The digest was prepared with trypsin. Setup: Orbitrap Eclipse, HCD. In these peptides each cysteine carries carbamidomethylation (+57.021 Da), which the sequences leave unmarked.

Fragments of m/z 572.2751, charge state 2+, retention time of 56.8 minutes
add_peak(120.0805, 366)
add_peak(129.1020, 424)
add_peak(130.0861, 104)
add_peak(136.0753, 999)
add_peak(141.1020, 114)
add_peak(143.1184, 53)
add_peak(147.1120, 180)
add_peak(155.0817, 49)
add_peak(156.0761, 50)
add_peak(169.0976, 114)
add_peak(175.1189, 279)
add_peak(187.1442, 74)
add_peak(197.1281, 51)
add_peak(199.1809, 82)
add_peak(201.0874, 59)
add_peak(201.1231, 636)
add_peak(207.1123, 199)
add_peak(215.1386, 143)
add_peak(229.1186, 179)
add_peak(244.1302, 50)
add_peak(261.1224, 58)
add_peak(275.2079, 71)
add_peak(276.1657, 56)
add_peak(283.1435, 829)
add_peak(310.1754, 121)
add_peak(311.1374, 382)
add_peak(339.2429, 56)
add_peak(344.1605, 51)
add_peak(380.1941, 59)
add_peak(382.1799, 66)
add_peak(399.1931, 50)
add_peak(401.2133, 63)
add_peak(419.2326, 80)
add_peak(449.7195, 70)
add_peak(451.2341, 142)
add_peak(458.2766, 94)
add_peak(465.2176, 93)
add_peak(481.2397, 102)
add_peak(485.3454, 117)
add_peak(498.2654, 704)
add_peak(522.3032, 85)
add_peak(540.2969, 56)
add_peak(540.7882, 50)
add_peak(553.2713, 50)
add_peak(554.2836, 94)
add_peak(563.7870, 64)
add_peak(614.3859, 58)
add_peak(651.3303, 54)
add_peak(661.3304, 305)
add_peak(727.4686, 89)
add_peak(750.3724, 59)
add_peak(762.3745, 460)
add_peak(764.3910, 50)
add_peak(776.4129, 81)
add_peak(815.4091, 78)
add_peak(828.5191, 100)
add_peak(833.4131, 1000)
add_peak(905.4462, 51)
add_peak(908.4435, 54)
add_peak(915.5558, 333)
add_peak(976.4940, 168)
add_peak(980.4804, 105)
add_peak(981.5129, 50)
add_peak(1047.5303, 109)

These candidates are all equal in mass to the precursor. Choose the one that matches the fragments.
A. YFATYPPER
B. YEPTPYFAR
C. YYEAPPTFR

Answer: A
How many b and y ions does each candidate match? 9 for A, 2 for B and 2 for C.

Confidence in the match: confident
Annotation:
immonium F 120.0805
immonium Y 136.0753
y1 175.1189
int. YP 261.1224
a2 283.1435
b2 311.1374
b3 382.1799
y3 401.2133
b4-H2O 465.2176
y4-NH3 481.2397
y4 498.2654
y5 661.3304
y6 762.3745
y7-H2O 815.4091
y7 833.4131
y8 980.4804
Likely co-fragmented peptide: DISTLEPLKK (2+), giving y1 147.1120, b2 229.1186, y2 275.2079, y4 485.3454, y5 614.3859, y6 727.4686, y7 828.5191